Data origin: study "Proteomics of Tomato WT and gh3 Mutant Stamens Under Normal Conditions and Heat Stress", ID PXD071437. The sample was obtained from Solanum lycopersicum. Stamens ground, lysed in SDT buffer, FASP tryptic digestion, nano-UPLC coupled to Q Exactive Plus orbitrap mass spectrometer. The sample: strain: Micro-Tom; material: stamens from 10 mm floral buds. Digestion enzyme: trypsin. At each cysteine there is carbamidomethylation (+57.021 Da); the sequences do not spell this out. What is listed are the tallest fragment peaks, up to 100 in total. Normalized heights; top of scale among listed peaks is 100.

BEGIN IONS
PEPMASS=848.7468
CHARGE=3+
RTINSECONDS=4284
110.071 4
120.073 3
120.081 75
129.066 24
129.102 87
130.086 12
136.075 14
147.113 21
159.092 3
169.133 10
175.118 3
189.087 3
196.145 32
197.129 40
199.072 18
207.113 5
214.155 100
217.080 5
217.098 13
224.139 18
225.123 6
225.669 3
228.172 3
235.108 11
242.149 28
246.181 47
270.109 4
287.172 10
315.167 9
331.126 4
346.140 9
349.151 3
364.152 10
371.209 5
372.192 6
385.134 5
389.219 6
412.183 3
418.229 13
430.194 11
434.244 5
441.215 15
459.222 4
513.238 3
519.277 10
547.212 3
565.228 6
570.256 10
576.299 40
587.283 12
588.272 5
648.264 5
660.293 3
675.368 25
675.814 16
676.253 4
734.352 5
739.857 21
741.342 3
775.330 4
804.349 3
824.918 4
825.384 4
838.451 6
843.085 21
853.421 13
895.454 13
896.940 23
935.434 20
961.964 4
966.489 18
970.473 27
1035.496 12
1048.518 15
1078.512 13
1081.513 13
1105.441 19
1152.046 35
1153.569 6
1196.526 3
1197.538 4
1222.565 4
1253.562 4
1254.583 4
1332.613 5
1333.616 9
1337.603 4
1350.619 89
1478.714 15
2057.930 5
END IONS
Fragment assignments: 120.08 (imm F); 129.07 (internal AG); 129.10 (y1-H2O); 130.09 (y1-NH3); 136.08 (imm Y); 147.11 (y1); 189.09 (internal SE-CO); 199.07 (internal SE-H2O); 207.11 (internal FS-CO); 214.16 (a2); 217.08 (internal SE); 217.10 (internal FS-H2O); 224.14 (b2-H2O); 225.12 (b2-NH3); 228.17 (y2-H2O); 235.11 (internal FS); 242.15 (b2); 246.18 (y2); 270.11 (internal PGD); 315.17 (internal SGGI); 331.13 (internal GTGD); 346.14 (internal FSE-H2O); 349.15 (internal FSGG); 364.15 (internal FSE); 371.21 (b3-H2O); 372.19 (b3-NH3); 385.13 (internal PGDD); 389.22 (b3); 418.23 (y4); 459.22 (b4-NH3); 519.28 (y5); 576.30 (y6); 587.28 (b5-H2O); 588.27 (b5-NH3); 675.37 (y7); 675.81 (y14++); 734.35 (b6-H2O); 739.86 (y15++); 824.92 (y17++); 853.42 (y18++); 895.45 (y9); 896.94 (y19++); 935.43 (b18++); 961.96 (y20-NH3++); 966.49 (y10); 970.47 (y20++); 1048.52 (b10-H2O); 1078.51 (y22++); 1081.51 (y11); 1152.05 (y23++); 1253.56 (y13); 1332.61 (y14-H2O); 1350.62 (y14); 1478.71 (y15)
Peptide candidates:
1. QIFSEFSGGIKPGDDAGYVGTGDVK 99%
Elemental formula: C113H170N28O39; Calculated monoisotopic mass: 2543.2180 Da; Matched intensity: 78%; Protein: 2-oxoglutarate dehydrogenase, mitochondrial (LOC101259749, A0A3Q7HH10); Neutral mass: 2543.219 Da; Stretches of unproven order: Q1-I2, S4-E5, G9-I10, G13-D14, G17-Y18, G22-D23